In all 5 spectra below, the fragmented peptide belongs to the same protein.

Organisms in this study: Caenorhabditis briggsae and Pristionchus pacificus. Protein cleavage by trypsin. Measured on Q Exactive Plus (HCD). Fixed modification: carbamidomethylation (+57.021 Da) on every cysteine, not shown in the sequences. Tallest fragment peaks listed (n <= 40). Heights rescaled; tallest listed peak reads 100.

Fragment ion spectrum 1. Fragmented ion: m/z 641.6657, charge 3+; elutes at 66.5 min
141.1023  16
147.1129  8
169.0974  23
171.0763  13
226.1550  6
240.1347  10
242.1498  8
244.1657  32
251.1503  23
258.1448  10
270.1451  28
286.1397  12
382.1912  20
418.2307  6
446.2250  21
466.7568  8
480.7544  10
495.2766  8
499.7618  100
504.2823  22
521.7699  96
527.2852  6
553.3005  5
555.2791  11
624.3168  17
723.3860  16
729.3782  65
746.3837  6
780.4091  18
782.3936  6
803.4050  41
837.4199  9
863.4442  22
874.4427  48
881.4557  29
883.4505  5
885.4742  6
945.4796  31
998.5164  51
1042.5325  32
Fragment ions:
- y1, 147.1129
- y2, 244.1657
- y4, 504.2823
- y6, 746.3837
- y7, 803.4050
- y8, 874.4427
- y9, 945.4796
- y10, 1042.5325
- y10++, 521.7699
- b2, 251.1503
- b3, 382.1912
- b4, 495.2766
- b5, 624.3168
- b6, 723.3860
- b7, 780.4091
- b8, 881.4557
- y2-H2O, 226.1550
- b8-H2O, 863.4442
- b9-H2O++, 480.7544
- PA-CO internal, 141.1023
- PA internal, 169.0974
- PAA internal, 240.1347
- VGT internal, 258.1448
- TPA internal, 270.1451
- EVG internal, 286.1397
Best hit: LHMIEVGTPAAGNQPYPK
Conf.: confident

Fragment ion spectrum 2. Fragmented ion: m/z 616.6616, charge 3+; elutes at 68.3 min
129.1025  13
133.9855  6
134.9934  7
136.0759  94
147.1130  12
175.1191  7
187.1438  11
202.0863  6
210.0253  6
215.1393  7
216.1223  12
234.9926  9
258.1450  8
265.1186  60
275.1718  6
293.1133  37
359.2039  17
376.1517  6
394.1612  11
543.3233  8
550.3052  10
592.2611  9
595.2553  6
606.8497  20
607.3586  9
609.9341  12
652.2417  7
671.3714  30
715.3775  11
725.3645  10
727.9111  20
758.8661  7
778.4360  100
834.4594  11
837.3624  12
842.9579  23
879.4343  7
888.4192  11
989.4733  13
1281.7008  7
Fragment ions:
- y1, 147.1130
- y2, 275.1718
- y9++, 550.3052
- y10++, 606.8497
- y11++, 671.3714
- y12++, 727.9111
- y13++, 778.4360
- y14++, 842.9579
- b2, 293.1133
- b3, 394.1612
- y1-H2O, 129.1025
- y2-NH3, 258.1450
- b3-H2O, 376.1517
- a2, 265.1186
- TL-CO internal, 187.1438
- TL internal, 215.1393
- imm Y, 136.0759
Best hit: YETLELCRPVIAQQK
Conf.: confident

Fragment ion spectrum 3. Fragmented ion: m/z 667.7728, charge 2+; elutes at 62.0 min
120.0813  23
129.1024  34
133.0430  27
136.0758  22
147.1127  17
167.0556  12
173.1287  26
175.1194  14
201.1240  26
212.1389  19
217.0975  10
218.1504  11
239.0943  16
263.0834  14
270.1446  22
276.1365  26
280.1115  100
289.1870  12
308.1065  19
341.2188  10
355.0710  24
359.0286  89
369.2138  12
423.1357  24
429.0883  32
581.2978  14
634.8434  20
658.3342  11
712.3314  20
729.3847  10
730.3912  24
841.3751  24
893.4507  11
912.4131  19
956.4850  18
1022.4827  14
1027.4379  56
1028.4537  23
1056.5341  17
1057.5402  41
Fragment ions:
- y1, 147.1127
- y2, 218.1504
- y3, 289.1870
- y5, 581.2978
- y6, 712.3314
- y7, 841.3751
- y8, 912.4131
- y9, 1027.4379
- b2, 308.1065
- b3, 423.1357
- y1-H2O, 129.1024
- y2-NH3, 201.1240
- a1, 133.0430
- a2, 280.1115
- imm F, 120.0813
- imm Y, 136.0758
Best hit: CFDAEMYEAAK
Conf.: confident

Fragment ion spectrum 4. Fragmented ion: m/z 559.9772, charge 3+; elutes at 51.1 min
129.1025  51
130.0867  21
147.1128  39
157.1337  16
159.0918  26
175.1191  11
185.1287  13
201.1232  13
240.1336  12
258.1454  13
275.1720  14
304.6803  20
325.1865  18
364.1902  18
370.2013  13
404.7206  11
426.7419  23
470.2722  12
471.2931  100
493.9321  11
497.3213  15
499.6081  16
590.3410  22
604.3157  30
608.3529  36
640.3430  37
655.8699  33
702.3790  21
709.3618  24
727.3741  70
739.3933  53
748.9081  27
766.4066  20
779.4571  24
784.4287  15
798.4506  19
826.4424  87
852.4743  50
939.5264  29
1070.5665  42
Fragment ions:
- y1, 147.1128
- y2, 275.1720
- y4, 471.2931
- y5, 608.3529
- y5++, 304.6803
- y6, 739.3933
- y6++, 370.2013
- y7, 852.4743
- y7++, 426.7419
- b6, 640.3430
- b7, 727.3741
- b7++, 364.1902
- b8, 826.4424
- b9, 939.5264
- b9++, 470.2722
- b10, 1070.5665
- b11++, 604.3157
- b13++, 702.3790
- b14++, 766.4066
- y1-H2O, 129.1025
- y1-NH3, 130.0867
- y2-NH3, 258.1454
- b3-H2O++, 175.1191
- b7-H2O, 709.3618
- b8-H2O++, 404.7206
- a8, 798.4506
- IS internal, 201.1232
- PVQ internal, 325.1865
Best hit: RPISADSVIMHPVQK
Conf.: confident

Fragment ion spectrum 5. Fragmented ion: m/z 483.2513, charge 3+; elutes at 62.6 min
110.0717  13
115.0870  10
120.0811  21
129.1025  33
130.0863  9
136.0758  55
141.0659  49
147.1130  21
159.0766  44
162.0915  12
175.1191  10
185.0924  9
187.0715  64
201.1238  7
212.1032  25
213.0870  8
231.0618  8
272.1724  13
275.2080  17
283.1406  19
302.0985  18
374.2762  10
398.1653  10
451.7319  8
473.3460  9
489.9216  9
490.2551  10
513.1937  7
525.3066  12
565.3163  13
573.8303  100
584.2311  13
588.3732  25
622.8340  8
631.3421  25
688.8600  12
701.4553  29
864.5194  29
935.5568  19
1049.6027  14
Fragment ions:
- y1, 147.1130
- y2, 275.2080
- y3, 374.2762
- y4, 473.3460
- y5, 588.3732
- y6, 701.4553
- y7, 864.5194
- y8, 935.5568
- y9, 1049.6027
- y9++, 525.3066
- y10++, 573.8303
- y11++, 631.3421
- y12++, 688.8600
- b2, 187.0715
- b3, 302.0985
- b5, 513.1937
- b6, 584.2311
- y1-H2O, 129.1025
- y1-NH3, 130.0863
- y10-NH3++, 565.3163
- y11-NH3++, 622.8340
- a2, 159.0766
- DP-CO internal, 185.0924
- PN internal, 212.1032
- DP internal, 213.0870
- DD internal, 231.0618
- PNA internal, 283.1406
- DPNA internal, 398.1653
- imm Y, 136.0758
Best hit: ADDPNAYLDVVKK
Conf.: confident

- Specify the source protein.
  Clathrin heavy chain (WBGene00272192, A0A2A6BAN3, Pristionchus pacificus).